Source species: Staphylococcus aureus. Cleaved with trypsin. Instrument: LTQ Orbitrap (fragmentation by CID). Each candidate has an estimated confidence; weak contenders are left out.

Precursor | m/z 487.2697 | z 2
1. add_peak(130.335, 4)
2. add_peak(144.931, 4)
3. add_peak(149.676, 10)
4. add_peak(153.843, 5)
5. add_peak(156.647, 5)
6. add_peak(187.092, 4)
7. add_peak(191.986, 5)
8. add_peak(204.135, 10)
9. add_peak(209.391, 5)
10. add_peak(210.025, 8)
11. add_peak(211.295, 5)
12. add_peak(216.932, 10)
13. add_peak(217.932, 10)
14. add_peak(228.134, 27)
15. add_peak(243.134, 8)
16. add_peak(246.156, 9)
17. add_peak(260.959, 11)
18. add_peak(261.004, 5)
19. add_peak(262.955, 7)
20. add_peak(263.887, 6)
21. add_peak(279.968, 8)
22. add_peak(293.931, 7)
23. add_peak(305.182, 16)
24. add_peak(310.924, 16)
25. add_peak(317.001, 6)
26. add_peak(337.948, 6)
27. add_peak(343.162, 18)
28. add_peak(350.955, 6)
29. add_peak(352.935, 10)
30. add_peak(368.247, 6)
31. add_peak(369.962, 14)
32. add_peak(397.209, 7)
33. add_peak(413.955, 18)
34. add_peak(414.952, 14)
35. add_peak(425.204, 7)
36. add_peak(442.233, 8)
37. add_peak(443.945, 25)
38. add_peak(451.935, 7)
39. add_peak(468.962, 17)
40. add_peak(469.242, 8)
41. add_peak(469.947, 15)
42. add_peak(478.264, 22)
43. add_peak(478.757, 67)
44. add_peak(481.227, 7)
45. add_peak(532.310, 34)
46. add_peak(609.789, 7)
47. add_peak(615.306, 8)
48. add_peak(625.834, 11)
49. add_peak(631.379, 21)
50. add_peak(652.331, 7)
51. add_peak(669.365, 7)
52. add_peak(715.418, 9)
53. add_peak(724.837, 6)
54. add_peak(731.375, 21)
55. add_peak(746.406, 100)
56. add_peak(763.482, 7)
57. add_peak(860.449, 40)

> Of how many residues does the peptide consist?
The peptide is 9 residues long.

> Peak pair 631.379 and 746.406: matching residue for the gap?
With a residue mass of 115.027, aspartate (D) matches the gap of 115.027.

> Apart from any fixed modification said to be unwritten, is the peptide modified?
None to report.

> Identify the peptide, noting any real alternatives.
INDVNITGK (0.99)

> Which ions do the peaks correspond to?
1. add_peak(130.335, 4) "unknown"
2. add_peak(144.931, 4) "unknown"
3. add_peak(149.676, 10) "unknown"
4. add_peak(153.843, 5) "unknown"
5. add_peak(156.647, 5) "unknown"
6. add_peak(187.092, 4) "unknown"
7. add_peak(191.986, 5) "unknown"
8. add_peak(204.135, 10) "y2"
9. add_peak(209.391, 5) "unknown"
10. add_peak(210.025, 8) "unknown"
11. add_peak(211.295, 5) "unknown"
12. add_peak(216.932, 10) "unknown"
13. add_peak(217.932, 10) "unknown"
14. add_peak(228.134, 27) "b2"
15. add_peak(243.134, 8) "unknown"
16. add_peak(246.156, 9) "unknown"
17. add_peak(260.959, 11) "unknown"
18. add_peak(261.004, 5) "unknown"
19. add_peak(262.955, 7) "unknown"
20. add_peak(263.887, 6) "unknown"
21. add_peak(279.968, 8) "unknown"
22. add_peak(293.931, 7) "unknown"
23. add_peak(305.182, 16) "y3"
24. add_peak(310.924, 16) "unknown"
25. add_peak(317.001, 6) "unknown"
26. add_peak(337.948, 6) "unknown"
27. add_peak(343.162, 18) "b3"
28. add_peak(350.955, 6) "unknown"
29. add_peak(352.935, 10) "unknown"
30. add_peak(368.247, 6) "unknown"
31. add_peak(369.962, 14) "unknown"
32. add_peak(397.209, 7) "unknown"
33. add_peak(413.955, 18) "unknown"
34. add_peak(414.952, 14) "unknown"
35. add_peak(425.204, 7) "b4-NH3"
36. add_peak(442.233, 8) "b4"
37. add_peak(443.945, 25) "unknown"
38. add_peak(451.935, 7) "unknown"
39. add_peak(468.962, 17) "unknown"
40. add_peak(469.242, 8) "unknown"
41. add_peak(469.947, 15) "unknown"
42. add_peak(478.264, 22) "parent-H2O 2+"
43. add_peak(478.757, 67) "parent-NH3 2+"
44. add_peak(481.227, 7) "unknown"
45. add_peak(532.310, 34) "y5"
46. add_peak(609.789, 7) "unknown"
47. add_peak(615.306, 8) "unknown"
48. add_peak(625.834, 11) "unknown"
49. add_peak(631.379, 21) "y6"
50. add_peak(652.331, 7) "b6-NH3"
51. add_peak(669.365, 7) "b6"
52. add_peak(715.418, 9) "unknown"
53. add_peak(724.837, 6) "unknown"
54. add_peak(731.375, 21) "unknown"
55. add_peak(746.406, 100) "y7"
56. add_peak(763.482, 7) "unknown"
57. add_peak(860.449, 40) "y8"

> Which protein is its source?
Uncharacterized protein (G0004_04495, A0A6B3IJ31), residues 114 to 122 (other genes whose proteins hold it: 3).

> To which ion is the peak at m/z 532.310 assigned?
At m/z 532.310 the ion is y5, which denotes the last 5 residues (NITGK), charge 1+.

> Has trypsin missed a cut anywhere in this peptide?
No missed sites.